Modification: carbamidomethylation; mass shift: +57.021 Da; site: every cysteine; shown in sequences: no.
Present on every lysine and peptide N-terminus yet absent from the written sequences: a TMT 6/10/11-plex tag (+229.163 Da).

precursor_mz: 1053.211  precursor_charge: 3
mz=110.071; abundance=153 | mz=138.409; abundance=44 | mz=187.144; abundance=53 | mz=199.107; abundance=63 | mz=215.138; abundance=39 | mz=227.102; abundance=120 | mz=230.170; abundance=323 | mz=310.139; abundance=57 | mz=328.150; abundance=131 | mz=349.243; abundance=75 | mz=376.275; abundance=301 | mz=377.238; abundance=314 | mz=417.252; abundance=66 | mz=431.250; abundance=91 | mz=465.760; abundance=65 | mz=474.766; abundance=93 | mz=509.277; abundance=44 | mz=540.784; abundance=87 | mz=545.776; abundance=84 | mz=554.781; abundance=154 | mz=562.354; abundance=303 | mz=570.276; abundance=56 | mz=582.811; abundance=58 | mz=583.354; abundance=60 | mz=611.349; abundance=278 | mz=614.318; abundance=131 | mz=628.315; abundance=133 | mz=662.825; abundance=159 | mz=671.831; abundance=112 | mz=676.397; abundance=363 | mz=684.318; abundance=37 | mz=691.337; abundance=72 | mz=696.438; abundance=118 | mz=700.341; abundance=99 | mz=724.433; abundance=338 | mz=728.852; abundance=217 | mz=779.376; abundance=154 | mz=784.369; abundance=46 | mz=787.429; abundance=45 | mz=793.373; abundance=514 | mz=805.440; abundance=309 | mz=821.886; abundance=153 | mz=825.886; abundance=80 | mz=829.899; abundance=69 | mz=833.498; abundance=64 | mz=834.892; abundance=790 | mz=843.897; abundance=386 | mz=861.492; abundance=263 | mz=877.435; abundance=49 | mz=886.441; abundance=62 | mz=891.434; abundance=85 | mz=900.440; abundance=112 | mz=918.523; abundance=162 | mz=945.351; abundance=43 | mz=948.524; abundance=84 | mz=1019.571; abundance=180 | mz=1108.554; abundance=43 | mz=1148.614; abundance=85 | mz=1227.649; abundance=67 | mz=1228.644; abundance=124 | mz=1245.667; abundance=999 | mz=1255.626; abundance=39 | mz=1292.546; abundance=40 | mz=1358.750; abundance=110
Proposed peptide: FPHLHSCFSGGETLLPETLENWK [0.99]
Chemical formula: C139[13C]8H219N33[15N]2O40S | Matched intensity: 89% | Bonds covered: 21 of 22 | Source protein: Acyl-coenzyme A synthetase ACSM2, mitochondrial (Acsm2, Q8K0L3) | Taxon: Mus musculus | Residues whose order the peaks leave open: P2-H3
Fragment assignments:
imm H: 110.071
TL-CO internal: 187.144
PE-CO internal: 199.107
TL internal: 215.138
PE internal: 227.102
cleaved tag: 230.170
PET-H2O internal: 310.139
PET internal: 328.150
a1: 349.243
y1: 376.275
b1: 377.238
b5++: 431.250
b6-H2O++: 465.760
b6++: 474.766
b7-H2O++: 545.776
b7++: 554.781
y2: 562.354
PETLE internal: 570.276
a3: 583.354
b3: 611.349
b8++: 628.315
b9-H2O++: 662.825
b9++: 671.831
y3: 676.397
PETLEN internal: 684.318
b10-H2O++: 691.337
a4: 696.438
b10++: 700.341
b4: 724.433
b11++: 728.852
b12-H2O++: 784.369
y4-H2O: 787.429
b12++: 793.373
y4: 805.440
a5: 833.498
b13-H2O++: 834.892
b13++: 843.897
b5: 861.492
b14-H2O++: 891.434
b14++: 900.440
y5: 918.523
b6: 948.524
y6: 1019.571
b7: 1108.554
y7: 1148.614
y8-H2O: 1227.649
y8-NH3: 1228.644
y8: 1245.667
b8: 1255.626
y9: 1358.750

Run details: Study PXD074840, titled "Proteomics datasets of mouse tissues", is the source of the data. The biological source of the sample is Mus musculus. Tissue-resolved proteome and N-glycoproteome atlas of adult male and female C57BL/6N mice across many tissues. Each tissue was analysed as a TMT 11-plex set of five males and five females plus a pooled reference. Sample details: strain: C57BL/6N; sex: male and female mixed in TMT set. Protein cleavage by trypsin. Instrument and fragmentation method: Orbitrap Exploris 240, HCD.